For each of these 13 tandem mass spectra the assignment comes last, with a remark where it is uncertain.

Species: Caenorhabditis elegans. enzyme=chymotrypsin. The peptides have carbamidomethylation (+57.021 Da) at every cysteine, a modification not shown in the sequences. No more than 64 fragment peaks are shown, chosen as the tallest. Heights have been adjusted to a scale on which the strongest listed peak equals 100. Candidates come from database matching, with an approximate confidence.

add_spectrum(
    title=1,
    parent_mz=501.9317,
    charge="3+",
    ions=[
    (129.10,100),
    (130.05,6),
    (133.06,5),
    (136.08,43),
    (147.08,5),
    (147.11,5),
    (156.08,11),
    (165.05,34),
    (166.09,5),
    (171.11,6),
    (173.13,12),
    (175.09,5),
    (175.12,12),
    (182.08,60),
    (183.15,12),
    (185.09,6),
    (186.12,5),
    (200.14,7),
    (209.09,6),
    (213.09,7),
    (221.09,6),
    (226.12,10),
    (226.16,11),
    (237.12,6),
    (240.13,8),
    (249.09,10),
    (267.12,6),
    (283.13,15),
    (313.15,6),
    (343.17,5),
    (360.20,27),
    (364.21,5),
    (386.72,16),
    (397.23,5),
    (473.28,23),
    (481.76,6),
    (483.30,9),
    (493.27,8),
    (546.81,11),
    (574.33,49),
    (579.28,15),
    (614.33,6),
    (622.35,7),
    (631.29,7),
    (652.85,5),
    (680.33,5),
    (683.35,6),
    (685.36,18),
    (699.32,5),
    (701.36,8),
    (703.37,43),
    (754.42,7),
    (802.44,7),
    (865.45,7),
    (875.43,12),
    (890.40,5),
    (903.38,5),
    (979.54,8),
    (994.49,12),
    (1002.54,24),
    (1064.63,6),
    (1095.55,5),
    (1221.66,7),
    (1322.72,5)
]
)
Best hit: KVAKDKHGDIETY (prob. 0.90)
Modified residues: none; Bond coverage: 4 of 12
Peak assignments:
- y1, 182.08
- y2, 283.13
- b9, 979.54
- b10(2+), 546.81
- b11, 1221.66
- b12, 1322.72
- b9-NH3(2+), 481.76
- b12-H2O(2+), 652.85
- Imm-Y, 136.08

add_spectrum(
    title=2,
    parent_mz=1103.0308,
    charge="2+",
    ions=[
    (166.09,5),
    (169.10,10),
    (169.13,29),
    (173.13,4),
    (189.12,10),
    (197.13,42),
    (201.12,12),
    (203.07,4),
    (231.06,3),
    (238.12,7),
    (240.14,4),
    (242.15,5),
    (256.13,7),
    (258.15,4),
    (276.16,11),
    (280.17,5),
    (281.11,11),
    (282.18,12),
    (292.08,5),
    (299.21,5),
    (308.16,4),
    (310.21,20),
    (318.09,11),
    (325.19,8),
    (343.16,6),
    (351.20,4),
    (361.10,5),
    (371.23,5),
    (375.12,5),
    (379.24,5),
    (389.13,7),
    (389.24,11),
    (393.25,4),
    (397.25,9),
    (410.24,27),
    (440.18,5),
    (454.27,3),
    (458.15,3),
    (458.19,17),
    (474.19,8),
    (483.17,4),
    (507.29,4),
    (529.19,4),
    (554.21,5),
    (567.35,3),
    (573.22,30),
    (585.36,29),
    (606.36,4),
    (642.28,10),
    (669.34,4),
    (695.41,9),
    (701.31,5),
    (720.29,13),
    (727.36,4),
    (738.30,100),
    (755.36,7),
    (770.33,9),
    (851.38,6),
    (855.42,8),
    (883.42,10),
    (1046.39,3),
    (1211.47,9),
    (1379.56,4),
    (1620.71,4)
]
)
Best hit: no reliable match

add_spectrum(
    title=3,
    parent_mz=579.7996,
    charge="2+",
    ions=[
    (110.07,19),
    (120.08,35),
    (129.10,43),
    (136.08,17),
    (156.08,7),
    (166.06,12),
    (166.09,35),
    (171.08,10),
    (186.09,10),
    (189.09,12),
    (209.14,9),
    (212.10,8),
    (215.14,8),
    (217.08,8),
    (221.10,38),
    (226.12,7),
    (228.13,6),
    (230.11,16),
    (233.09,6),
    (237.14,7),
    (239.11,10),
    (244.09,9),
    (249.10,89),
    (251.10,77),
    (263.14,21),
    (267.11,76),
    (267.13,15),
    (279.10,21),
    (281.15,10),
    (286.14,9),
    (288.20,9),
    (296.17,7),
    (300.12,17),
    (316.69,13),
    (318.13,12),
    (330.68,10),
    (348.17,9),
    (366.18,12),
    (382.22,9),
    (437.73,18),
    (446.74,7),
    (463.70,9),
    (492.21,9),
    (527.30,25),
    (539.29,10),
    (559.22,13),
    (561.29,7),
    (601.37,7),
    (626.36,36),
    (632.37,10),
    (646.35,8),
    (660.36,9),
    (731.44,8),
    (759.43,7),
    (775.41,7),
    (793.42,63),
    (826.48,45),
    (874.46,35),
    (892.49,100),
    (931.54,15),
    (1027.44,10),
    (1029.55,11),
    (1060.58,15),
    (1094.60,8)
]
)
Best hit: EHVGRVVDTF (prob. 0.95)
Modified residues: none; Bond coverage: 5 of 9
Peak assignments:
- y1, 166.09
- y2, 267.13
- y7, 793.42
- y8, 892.49
- y9, 1029.55
- b2, 267.11
- b3, 366.18
- b8(2+), 446.74
- y7-H2O, 775.41
- b2-H2O, 249.10
- b3-H2O, 348.17
- b5-H2O, 561.29
- b5-H2O(2+), 281.15
- b6-H2O, 660.36
- b6-H2O(2+), 330.68
- b7-H2O, 759.43
- b8-H2O, 874.46
- b8-H2O(2+), 437.73
- a2, 239.11
- internal DT-CO, 189.09
- internal HV-CO, 209.14
- internal DT, 217.08
- internal HV, 237.14
- Imm-H, 110.07
- Imm-F, 120.08

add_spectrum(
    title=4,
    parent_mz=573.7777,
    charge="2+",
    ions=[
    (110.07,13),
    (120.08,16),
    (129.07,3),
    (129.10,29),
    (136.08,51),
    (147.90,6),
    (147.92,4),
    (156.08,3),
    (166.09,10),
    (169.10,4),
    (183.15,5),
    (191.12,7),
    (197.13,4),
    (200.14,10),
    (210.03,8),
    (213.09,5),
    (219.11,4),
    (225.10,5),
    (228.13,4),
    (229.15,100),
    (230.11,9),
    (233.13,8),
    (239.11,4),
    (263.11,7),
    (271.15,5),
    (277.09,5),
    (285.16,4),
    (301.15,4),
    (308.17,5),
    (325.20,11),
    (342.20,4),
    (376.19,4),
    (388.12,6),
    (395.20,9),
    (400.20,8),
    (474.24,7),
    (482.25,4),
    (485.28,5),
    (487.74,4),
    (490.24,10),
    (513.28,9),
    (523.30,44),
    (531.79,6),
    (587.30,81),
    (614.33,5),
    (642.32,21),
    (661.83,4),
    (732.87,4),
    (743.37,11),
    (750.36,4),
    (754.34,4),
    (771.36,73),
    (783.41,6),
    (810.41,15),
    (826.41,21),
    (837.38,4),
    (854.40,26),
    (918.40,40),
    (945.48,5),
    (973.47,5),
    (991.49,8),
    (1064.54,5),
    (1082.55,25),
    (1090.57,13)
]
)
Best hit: NRELEEM[Oxidation]PL (prob. 0.98)
Modified residues: oxidation on M7; Bond coverage: 6 of 8
Peak assignments:
- y2, 229.15
- y3, 376.19
- b2, 271.15
- b3, 400.20
- b4, 513.28
- b5, 642.32
- b6, 771.36
- b7, 918.40
- b6-NH3, 754.34
- b7-CH4SO, 854.40
- a4, 485.28
- a5, 614.33
- a6, 743.37

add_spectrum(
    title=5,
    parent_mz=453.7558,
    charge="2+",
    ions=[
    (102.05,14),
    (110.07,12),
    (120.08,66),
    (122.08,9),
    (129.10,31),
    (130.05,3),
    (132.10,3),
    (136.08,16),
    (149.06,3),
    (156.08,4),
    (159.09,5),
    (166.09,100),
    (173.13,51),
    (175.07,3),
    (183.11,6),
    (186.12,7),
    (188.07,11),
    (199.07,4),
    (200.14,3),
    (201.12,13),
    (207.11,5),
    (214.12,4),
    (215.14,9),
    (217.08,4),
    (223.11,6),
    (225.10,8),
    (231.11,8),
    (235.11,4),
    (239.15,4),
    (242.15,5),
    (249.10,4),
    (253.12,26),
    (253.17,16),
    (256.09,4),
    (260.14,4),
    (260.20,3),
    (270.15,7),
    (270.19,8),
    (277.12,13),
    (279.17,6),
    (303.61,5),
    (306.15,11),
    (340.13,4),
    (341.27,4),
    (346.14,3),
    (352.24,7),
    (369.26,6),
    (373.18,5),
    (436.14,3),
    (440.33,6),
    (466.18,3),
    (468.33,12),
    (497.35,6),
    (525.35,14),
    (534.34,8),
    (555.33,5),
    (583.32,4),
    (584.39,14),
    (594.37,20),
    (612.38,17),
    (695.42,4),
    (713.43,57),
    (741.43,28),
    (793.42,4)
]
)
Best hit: IRVVGSEF (prob. 0.98)
Modified residues: none; Bond coverage: 7 of 7
Peak assignments:
- y1, 166.09
- y7, 793.42
- b2, 270.19
- b3, 369.26
- b4, 468.33
- b5, 525.35
- b6, 612.38
- b7, 741.43
- y2-H2O, 277.12
- b2-NH3, 253.17
- b3-NH3, 352.24
- b6-H2O, 594.37
- a3, 341.27
- a4, 440.33
- a5, 497.35
- a6, 584.39
- a7, 713.43
- internal SE-H2O, 199.07
- internal SE, 217.08
- Imm-E, 102.05
- Imm-F, 120.08

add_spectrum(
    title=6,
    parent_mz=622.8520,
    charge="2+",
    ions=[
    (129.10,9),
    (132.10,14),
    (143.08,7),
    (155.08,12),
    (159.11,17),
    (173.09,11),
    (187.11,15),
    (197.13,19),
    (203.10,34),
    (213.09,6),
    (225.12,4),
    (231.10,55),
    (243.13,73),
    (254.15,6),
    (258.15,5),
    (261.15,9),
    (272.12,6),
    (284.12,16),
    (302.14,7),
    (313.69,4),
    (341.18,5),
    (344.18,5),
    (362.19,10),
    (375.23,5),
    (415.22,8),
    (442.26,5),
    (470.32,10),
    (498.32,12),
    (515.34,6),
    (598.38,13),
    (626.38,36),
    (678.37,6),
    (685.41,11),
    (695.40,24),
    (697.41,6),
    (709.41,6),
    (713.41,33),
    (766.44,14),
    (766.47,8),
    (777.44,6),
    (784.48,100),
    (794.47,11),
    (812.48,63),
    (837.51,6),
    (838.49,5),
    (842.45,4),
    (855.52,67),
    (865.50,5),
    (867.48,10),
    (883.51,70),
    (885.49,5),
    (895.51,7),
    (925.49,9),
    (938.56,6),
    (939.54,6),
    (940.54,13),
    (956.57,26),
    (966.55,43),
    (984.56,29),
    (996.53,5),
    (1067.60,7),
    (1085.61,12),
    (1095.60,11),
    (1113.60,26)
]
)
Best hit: RKNVQSVATEL (prob. 0.99)
Modified residues: none; Bond coverage: 7 of 10
Peak assignments:
- y1, 132.10
- y2, 261.15
- y3, 362.19
- b4, 498.32
- b5, 626.38
- b5(2+), 313.69
- b6, 713.41
- b7, 812.48
- b8, 883.51
- b8(2+), 442.26
- b9, 984.56
- b10, 1113.60
- y2-H2O, 243.13
- y3-H2O, 344.18
- y4-H2O, 415.22
- b6-H2O, 695.40
- b7-H2O, 794.47
- b8-H2O, 865.50
- b9-H2O, 966.55
- b10-H2O, 1095.60
- a4, 470.32
- a5, 598.38
- a6, 685.41
- a7, 784.48
- a8, 855.52
- a9, 956.57
- a10, 1085.61
- internal AT-H2O, 155.08
- internal SV-CO, 159.11
- internal AT, 173.09
- internal SV, 187.11
- internal TE-CO, 203.10
- internal TE-H2O, 213.09
- internal TE, 231.10
- internal SVA, 258.15
- internal ATE-H2O, 284.12
- internal ATE, 302.14

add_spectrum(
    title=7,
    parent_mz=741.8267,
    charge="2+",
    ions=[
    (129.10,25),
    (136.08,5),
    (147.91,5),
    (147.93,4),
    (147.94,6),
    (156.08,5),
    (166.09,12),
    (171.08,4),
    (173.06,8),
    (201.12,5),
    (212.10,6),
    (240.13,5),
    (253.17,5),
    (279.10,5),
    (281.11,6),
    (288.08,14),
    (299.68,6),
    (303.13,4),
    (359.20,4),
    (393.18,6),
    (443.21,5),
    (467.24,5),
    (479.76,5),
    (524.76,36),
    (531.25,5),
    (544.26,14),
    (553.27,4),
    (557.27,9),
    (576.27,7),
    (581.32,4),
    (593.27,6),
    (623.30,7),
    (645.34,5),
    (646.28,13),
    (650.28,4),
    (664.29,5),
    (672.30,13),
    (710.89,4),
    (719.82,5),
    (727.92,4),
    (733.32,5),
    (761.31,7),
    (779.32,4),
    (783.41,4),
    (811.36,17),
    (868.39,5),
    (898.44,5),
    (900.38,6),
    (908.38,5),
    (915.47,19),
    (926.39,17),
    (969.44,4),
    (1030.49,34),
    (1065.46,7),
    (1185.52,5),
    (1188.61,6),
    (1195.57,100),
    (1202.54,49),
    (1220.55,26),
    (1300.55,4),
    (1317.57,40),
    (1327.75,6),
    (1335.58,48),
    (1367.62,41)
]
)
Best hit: DGDLRDGRTTDDF (prob. 0.99)
Modified residues: none; Bond coverage: 9 of 12
Peak assignments:
- y1, 166.09
- y2, 281.11
- y7, 811.36
- y8, 926.39
- y10, 1195.57
- y12, 1367.62
- b2, 173.06
- b3, 288.08
- b5, 557.27
- b6, 672.30
- b8(2+), 443.21
- b10(2+), 544.26
- b11, 1202.54
- b12, 1317.57
- y8-H2O, 908.38
- y9-NH3, 1065.46
- b8-NH3, 868.39
- b9-NH3, 969.44
- b11-NH3, 1185.52
- b11-NH3(2+), 593.27
- b12-NH3, 1300.55
- b12-H2O(2+), 650.28
- internal RTT, 359.20

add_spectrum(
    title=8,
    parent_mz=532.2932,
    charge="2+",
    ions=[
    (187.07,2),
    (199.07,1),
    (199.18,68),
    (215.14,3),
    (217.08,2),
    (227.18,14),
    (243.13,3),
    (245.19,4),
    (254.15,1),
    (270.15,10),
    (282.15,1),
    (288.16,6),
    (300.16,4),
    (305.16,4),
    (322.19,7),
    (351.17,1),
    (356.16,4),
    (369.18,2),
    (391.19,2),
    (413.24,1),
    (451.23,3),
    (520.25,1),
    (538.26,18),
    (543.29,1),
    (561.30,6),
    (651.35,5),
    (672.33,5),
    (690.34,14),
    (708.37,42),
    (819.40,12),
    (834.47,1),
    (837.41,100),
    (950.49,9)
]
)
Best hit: LIEGLSERF (prob. 0.99)
Modified residues: none; Bond coverage: 7 of 8
Peak assignments:
- y2, 322.19
- y3, 451.23
- y4, 538.26
- y5, 651.35
- y6, 708.37
- y7, 837.41
- y8, 950.49
- b2, 227.18
- b4, 413.24
- y2-NH3, 305.16
- y4-H2O, 520.25
- y7-H2O, 819.40
- a2, 199.18
- internal EG, 187.07
- internal SE-H2O, 199.07
- internal IE-CO, 215.14
- internal SE, 217.08
- internal IE, 243.13
- internal IEG-H2O, 282.15
- internal IEG, 300.16

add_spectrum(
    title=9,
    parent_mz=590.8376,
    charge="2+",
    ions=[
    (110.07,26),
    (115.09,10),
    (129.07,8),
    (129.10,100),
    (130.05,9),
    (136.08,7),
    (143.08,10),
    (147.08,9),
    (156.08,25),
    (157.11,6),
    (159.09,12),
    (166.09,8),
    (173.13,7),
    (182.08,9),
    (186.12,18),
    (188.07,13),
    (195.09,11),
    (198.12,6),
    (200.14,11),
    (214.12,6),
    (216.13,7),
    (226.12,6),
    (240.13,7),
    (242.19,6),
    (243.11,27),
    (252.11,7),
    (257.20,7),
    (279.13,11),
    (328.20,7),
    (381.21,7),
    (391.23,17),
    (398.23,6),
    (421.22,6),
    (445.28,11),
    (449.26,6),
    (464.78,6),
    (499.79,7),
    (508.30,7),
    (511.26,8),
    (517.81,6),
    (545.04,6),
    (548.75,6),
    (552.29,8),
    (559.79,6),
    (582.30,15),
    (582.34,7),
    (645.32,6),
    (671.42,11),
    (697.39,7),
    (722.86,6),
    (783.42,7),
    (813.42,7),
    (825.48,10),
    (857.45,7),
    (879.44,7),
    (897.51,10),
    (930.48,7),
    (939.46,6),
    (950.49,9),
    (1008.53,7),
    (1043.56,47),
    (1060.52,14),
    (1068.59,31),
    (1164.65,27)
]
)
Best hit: GANIKTSKKSF (prob. 0.90)
Modified residues: none; Bond coverage: 7 of 10
Peak assignments:
- y1, 166.09
- y3, 381.21
- y6, 697.39
- y7, 825.48
- b2, 129.07
- b3, 243.11
- b9(2+), 464.78
- b10(2+), 508.30
- y9-H2O(2+), 517.81
- b10-NH3(2+), 499.79

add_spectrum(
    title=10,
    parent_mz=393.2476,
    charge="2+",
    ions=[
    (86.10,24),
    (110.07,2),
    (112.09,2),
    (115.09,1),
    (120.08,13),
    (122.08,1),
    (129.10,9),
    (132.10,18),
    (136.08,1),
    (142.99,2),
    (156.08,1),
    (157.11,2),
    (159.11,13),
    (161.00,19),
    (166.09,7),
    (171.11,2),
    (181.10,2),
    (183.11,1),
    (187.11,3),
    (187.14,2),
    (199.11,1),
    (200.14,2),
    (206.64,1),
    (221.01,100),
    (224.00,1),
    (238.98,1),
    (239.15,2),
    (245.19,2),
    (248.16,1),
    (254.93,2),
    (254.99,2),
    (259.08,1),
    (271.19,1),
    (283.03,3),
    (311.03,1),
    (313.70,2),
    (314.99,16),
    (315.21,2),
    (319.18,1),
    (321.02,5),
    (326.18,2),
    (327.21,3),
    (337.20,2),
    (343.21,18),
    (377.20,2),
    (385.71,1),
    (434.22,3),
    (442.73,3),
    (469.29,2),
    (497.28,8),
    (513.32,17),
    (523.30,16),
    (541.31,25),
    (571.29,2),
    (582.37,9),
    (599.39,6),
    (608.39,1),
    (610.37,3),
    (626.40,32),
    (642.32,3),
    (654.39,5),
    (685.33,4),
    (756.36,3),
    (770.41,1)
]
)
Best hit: SVRPTLL (prob. 0.55) / none of these (prob. 0.45)
Peak assignments:
- y1, 132.10
- y2, 245.19
- y5, 599.39
- b2, 187.11
- b3, 343.21
- b5, 541.31
- b6, 654.39
- b3-NH3, 326.18
- b5-H2O, 523.30
- a2, 159.11
- a3, 315.21
- a5, 513.32
- a6, 626.40
- Imm-L/I, 86.10
- Imm-R-NH3, 112.09

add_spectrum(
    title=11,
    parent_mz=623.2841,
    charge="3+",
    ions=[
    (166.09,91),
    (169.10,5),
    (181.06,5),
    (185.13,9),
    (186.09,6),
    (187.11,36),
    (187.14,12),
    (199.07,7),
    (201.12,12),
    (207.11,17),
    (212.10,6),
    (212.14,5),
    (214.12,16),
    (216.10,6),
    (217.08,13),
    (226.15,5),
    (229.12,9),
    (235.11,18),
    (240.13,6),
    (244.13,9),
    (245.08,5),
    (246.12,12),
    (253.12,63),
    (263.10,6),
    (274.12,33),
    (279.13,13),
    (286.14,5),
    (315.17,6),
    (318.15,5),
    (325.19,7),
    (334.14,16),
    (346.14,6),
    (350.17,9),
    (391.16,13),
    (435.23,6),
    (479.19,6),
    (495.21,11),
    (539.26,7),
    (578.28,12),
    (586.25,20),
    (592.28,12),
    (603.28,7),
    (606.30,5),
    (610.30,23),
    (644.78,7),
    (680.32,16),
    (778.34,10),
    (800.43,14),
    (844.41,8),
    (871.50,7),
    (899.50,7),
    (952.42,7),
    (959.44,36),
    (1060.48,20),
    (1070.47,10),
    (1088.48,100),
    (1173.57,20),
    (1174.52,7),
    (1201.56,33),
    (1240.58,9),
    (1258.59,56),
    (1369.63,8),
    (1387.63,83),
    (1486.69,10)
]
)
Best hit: VNTSHAPHDEIGEVESF (prob. 0.99)
Modified residues: none; Bond coverage: 13 of 16
Peak assignments:
- y1, 166.09
- y2, 253.12
- b2, 214.12
- b3, 315.17
- b5, 539.26
- b6, 610.30
- b8, 844.41
- b9, 959.44
- b10, 1088.48
- b11, 1201.56
- b12, 1258.59
- b13, 1387.63
- b14, 1486.69
- y2-H2O, 235.11
- b10-H2O, 1070.47
- b12-H2O, 1240.58
- b13-H2O, 1369.63
- a10, 1060.48
- a11, 1173.57
- internal AP, 169.10
- internal ES-H2O, 199.07
- internal EV-CO, 201.12
- internal NT, 216.10
- internal ES, 217.08
- internal EV, 229.12
- internal DE, 245.08
- internal GEV, 286.14
- internal PHDE, 479.19
- internal PHDEI, 592.28

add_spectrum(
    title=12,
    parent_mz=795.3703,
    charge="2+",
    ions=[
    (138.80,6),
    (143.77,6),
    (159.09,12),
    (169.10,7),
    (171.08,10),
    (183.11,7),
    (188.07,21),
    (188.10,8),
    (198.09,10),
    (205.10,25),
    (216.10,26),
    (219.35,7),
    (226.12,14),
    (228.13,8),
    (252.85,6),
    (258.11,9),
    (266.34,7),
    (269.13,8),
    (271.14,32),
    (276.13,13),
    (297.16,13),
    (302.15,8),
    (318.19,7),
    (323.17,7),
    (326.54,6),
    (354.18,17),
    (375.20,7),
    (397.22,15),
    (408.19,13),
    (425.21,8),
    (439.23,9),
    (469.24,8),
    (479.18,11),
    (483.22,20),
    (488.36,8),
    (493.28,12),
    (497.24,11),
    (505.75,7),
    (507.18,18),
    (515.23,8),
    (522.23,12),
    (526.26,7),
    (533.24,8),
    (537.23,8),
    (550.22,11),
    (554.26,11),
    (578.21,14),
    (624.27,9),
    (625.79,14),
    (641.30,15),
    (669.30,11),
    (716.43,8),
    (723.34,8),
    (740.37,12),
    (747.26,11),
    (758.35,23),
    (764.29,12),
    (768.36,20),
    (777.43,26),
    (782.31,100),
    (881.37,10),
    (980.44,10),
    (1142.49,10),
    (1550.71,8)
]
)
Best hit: no reliable match

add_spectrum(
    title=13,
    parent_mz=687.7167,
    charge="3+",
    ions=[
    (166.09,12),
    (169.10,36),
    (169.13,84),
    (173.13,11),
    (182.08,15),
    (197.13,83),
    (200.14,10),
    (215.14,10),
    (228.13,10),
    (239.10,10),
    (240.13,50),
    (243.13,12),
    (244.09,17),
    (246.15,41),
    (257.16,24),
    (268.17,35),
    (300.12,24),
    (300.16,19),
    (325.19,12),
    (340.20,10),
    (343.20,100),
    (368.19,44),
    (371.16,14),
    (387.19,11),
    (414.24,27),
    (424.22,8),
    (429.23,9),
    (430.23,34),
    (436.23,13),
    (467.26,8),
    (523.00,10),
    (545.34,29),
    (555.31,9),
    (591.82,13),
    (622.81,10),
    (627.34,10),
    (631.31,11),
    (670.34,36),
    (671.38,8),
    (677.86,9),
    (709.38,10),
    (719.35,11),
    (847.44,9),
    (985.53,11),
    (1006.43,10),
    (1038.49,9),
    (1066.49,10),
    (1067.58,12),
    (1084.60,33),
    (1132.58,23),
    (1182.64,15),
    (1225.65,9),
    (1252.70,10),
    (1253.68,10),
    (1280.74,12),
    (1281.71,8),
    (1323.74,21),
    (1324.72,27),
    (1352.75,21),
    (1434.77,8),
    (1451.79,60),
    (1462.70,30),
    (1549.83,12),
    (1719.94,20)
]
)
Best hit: no reliable match